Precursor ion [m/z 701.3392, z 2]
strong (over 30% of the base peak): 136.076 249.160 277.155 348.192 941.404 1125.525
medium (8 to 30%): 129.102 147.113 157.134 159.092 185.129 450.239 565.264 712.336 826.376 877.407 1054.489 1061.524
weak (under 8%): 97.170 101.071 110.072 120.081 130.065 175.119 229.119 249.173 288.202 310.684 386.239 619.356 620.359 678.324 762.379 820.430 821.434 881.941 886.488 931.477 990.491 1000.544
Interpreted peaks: 249.160 -> a2 | 136.076 -> Y immonium | 277.155 -> b2 | 1125.525 -> y10 | 941.404 -> y8 | 348.192 -> b3 | 1054.489 -> y9 | 1061.524 -> y10-64 | 826.376 -> y7 | 157.134 -> int(LA-28) | 450.239 -> y4 | 877.407 -> y8-64 | 185.129 -> int(LA) | 129.102 -> y1-18 | 712.336 -> y6 | 565.264 -> y5 | 147.113 -> y1 | 990.491 -> y9-64 | 120.081 -> F immonium | 762.379 -> y7-64 | 386.239 -> y4-64 | 229.119 -> int(LD)
Interpretation: YLALDNFDGM(+15.99)VK, probability 99%
Mods: oxidation on M10
Precursor error: -0.5 ppm
Matched intensity: 86%
Measured neutral mass: 1400.664 Da
Residues whose order the peaks leave open: Y1-L2, G9-V11

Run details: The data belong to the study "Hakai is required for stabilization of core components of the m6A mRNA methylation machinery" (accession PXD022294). The sample was taken from Drosophila melanogaster. Sample details: strain: S2R+; material: cells; genotype: control knockdown (lacZ dsRNA). The proteins underwent trypsin digestion. The measurements used Q Exactive Plus as the mass spectrometer and HCD for fragmentation.